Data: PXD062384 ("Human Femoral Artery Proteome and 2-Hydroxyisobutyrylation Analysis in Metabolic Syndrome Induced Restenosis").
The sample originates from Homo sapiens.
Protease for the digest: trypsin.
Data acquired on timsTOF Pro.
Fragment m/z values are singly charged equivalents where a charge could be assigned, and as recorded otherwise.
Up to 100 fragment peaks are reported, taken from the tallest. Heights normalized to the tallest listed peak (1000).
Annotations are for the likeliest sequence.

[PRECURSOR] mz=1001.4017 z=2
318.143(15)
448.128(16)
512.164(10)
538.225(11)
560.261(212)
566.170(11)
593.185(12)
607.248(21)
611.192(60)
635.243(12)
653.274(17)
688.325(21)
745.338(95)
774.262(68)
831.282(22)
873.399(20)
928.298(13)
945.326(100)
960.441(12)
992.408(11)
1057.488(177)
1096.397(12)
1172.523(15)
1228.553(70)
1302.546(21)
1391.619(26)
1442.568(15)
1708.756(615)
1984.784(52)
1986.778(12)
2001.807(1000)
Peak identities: 560.261 [y4], 688.325 [y5 +Q], 745.338 [y6 +G], 873.399 [y7 +Q], 960.441 [y8 +S], 1057.488 [y9 +P], 1228.553 [y11 +GN], 1391.619 [y12 +Y], 1708.756 [y15 +PGY], 448.128 [b4], 611.192 [b5 +Y], 774.262 [b6 +Y], 831.282 [b7 +G], 945.326 [b8 +N], 1442.568 [b13], 593.185 [b5-H2O], 928.298 [b8-NH3], 992.408 [precursor-H2O++], 2001.807 [precursor], 318.143 [internal-PGY]
ID: C(+119.00)APGYYGNPSQGQPC(+57.02)QR, 0.85
Chemical formula: C81H120N26O28S3
Precursor mass error: -1.9 ppm
Share of listed intensity explained: 93%
Bond coverage: 11 of 16
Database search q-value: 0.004
Observed mass: 2000.789 Da